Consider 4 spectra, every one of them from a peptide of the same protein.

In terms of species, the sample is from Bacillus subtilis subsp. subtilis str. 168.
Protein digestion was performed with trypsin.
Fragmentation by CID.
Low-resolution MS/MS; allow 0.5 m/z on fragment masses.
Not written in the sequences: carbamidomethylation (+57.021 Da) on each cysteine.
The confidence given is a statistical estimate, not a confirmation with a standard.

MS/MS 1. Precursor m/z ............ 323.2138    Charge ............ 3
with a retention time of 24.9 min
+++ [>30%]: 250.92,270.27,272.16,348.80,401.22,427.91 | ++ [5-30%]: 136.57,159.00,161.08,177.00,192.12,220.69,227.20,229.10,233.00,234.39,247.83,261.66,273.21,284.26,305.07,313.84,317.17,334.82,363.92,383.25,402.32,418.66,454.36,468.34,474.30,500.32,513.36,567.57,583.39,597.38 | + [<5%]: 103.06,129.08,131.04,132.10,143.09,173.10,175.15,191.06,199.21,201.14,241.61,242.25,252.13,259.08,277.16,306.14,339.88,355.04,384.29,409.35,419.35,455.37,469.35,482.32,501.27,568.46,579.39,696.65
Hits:
#1 IKLIVEPR - confident
Annotated peaks:
175.15,y1
242.25,b2
250.92,y4^2
272.16,y2
284.26,b5^2
348.80,b6^2
363.92,y6^2
383.25,y3-H2O
384.29,y3-H2O M+1
401.22,y3
402.32,y3 M+1
427.91,y7^2
468.34,b4
469.35,b4 M+1
500.32,y4
501.27,y4 M+1
567.57,b5

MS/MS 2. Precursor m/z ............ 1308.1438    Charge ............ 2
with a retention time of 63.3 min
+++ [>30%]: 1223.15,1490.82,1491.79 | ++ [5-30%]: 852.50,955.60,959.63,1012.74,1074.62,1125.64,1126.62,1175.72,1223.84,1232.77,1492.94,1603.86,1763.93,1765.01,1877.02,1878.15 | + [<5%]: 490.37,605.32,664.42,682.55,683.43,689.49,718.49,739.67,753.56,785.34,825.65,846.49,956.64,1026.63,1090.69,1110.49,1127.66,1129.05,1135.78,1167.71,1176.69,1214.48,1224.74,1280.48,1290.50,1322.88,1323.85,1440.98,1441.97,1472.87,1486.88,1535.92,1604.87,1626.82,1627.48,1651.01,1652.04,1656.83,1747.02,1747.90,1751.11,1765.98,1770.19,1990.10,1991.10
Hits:
#1 VAPSGVDLICIPAFTDIQIDGEER - confident
Annotated peaks:
490.37,y4
605.32,y5
718.49,y6
739.67,b8
846.49,y7
852.50,b9
959.63,y8
1012.74,b10
1074.62,y9
1125.64,b11
1126.62,b11 M+1
1175.72,y10
1176.69,y10 M+1
1223.15,y22^2
1322.88,y11
1323.85,y11 M+1
1440.98,b14
1441.97,b14 M+1
1472.87,y13-H2O
1490.82,y13
1491.79,y13 M+1
1603.86,y14
1604.87,y14 M+1
1656.83,b16
1747.02,y15-NH3
1747.90,y15-NH3 M+1
1763.93,y15
1765.01,y15 M+1
1770.19,b17
1877.02,y16
1878.15,y16 M+1
1990.10,y17
1991.10,y17 M+1

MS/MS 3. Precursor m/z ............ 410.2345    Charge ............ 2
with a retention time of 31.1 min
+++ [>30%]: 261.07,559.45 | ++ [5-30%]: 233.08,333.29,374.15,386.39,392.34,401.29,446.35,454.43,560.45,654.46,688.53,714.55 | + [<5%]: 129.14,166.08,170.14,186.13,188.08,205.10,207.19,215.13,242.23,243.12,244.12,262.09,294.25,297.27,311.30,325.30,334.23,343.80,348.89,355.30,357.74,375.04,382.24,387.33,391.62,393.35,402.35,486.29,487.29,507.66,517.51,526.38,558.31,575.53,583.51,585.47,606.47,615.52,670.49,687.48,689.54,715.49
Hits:
#1 MEILKVS - confident
Annotated peaks:
233.08,a2
243.12,b2-H2O
261.07,b2
333.29,y3
374.15,b3
375.04,b3 M+1
401.29,p-H2O^2
446.35,y4
487.29,b4
559.45,y5
560.45,y5 M+1
615.52,b5
688.53,y6
689.54,y6 M+1
714.55,b6
715.49,b6 M+1

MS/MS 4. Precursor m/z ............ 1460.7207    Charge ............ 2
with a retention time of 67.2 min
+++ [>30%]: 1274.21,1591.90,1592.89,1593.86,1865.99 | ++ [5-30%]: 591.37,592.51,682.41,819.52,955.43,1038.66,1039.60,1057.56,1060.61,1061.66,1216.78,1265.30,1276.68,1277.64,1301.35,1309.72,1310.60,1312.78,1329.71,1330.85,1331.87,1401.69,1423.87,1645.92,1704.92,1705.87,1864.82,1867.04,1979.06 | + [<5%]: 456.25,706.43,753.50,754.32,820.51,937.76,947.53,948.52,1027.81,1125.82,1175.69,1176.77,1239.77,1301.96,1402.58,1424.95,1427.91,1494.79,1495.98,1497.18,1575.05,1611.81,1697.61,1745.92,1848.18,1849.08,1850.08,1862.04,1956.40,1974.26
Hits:
#1 GFVAPSGVDLICIPAFTDIQIDGEERT - confident
Annotated peaks:
591.37,y5
592.51,y5 M+1
706.43,y6
819.52,y7
820.51,y7 M+1
947.53,y8
948.52,y8 M+1
1038.66,b11-H2O
1060.61,y9
1175.69,y10
1176.77,y10 M+1
1276.68,y11
1277.64,y11 M+1
1312.78,b13-NH3
1329.71,b13
1494.79,y13
1591.90,y14
1704.92,y15
1705.87,y15 M+1
1745.92,b17
1864.82,y16

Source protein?
Stage V sporulation protein S (spoVS, P45693).

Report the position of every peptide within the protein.
MEILKVS (1-7), GFVAPSGVDLICIPAFTDIQIDGEERT (51-77), VAPSGVDLICIPAFTDIQIDGEER (53-76), IKLIVEPR (79-86).

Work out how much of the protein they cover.
Sequence coverage is 49% (42 of 86 residues).